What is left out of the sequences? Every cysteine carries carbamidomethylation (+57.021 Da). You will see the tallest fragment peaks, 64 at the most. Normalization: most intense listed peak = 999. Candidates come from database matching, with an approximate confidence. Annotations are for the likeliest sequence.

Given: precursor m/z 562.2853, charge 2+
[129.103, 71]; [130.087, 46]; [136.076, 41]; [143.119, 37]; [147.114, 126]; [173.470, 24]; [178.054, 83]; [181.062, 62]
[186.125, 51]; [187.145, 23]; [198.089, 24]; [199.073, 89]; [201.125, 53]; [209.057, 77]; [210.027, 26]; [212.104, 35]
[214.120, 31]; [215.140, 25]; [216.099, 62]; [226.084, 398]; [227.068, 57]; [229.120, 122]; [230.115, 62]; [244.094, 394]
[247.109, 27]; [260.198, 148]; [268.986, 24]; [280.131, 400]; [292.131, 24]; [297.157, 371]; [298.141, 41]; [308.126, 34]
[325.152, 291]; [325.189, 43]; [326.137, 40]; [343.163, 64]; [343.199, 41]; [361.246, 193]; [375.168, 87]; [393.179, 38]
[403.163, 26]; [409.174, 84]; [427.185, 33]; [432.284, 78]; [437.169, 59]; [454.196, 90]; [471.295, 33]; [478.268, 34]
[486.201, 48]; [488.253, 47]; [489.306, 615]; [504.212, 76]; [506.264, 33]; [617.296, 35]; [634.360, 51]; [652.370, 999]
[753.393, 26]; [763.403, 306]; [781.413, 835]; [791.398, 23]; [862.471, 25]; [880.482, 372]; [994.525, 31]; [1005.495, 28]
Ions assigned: 147.114 = y1 +K, 260.198 = y2 +L, 361.246 = y3 +T, 432.284 = y4 +A, 489.306 = y5 +G, 652.370 = y6 +Y, 781.413 = y7 +E, 880.482 = y8 +V, 994.525 = y9 +N, 244.094 = b2 +EN, 343.163 = b3 +V, 129.103 = y1-H2O, 130.087 = y1-NH3, 471.295 = y5-H2O, 634.360 = y6-H2O, 763.403 = y7-H2O, 862.471 = y8-H2O, 226.084 = b2-H2O, 227.068 = b2-NH3, 325.152 = b3-H2O, 326.137 = b3-NH3, 454.196 = b4-H2O, 216.099 = a2, 186.125 = int NV-CO, 187.145 = int TL-CO, 201.125 = int VE-CO, 212.104 = int GAT-H2O, 214.120 = int NV, 215.140 = int TL, 229.120 = int VE, 230.115 = int GAT, 292.131 = int YGA, 343.199 = int GATL, 393.179 = int YGAT, 136.076 = immonium Y
Candidate: ENVEYGATLK 99%
Theoretical neutral mass: 1122.5557 Da
Mass error: +0.3 ppm
Backbone bonds with an ion: 9 of 9
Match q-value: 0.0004
From protein: Homoserine dehydrogenase (hom, Q1Q4Z4)
Order not shown by the fragments: none

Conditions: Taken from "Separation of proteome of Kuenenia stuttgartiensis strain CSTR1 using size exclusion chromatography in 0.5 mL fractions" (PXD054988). Source organism: Candidatus Kuenenia stuttgartensis. Conditions of this sample: run type: fraction series; strain: CSTR1; material: cell extract; extract: size exclusion fraction F18 (0.5 mL); fraction: F18. Proteolysis: trypsin. Tandem mass spectra were obtained on Orbitrap Fusion by means of HCD fragmentation.